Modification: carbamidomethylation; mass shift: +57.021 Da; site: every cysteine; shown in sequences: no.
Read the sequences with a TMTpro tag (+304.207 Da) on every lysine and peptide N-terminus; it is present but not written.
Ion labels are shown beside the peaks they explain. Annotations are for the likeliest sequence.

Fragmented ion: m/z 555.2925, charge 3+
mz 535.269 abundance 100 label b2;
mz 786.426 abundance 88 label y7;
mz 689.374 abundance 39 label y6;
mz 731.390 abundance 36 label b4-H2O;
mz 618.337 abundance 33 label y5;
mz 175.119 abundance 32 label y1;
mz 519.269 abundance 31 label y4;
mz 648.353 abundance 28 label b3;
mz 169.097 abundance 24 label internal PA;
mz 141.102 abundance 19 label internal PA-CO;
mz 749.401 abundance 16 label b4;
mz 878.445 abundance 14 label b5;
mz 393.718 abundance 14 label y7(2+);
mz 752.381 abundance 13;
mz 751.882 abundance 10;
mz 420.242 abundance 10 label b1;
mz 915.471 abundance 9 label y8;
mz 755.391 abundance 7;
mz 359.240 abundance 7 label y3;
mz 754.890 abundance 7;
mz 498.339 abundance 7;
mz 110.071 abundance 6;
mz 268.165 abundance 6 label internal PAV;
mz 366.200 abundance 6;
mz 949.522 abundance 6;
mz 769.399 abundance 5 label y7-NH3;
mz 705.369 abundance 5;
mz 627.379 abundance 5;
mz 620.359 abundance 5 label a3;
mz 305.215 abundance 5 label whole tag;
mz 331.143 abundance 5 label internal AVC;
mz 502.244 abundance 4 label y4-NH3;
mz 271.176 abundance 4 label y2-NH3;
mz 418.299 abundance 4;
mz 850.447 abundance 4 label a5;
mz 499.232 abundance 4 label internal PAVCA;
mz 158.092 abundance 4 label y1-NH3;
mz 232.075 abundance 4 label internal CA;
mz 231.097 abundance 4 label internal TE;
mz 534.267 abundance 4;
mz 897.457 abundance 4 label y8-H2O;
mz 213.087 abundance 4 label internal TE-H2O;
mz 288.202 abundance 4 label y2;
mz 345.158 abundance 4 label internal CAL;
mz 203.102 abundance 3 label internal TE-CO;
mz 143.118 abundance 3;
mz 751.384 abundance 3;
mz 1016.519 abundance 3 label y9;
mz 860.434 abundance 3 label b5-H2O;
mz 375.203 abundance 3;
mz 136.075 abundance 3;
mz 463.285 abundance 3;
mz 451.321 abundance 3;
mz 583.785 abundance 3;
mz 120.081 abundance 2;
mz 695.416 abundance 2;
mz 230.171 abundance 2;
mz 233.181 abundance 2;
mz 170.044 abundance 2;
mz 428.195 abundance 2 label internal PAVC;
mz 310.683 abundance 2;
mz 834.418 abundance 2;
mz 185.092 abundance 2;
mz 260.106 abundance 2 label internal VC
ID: DDITEPAVCALR (prob. 99%)
Elemental formula: C64[13C]7H119N17[15N]2O24S; Intensity explained: 83%; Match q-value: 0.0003; Protein: Junction plakoglobin (JUP, P14923); Residues: 449-460; Taxon: Homo sapiens; Measured neutral mass: 1662.856 Da

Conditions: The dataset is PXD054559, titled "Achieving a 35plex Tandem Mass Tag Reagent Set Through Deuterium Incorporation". The sample originates from Homo sapiens. Recorded for this sample: material: cells. The digestion used trypsin. Fragmentation used: HCD.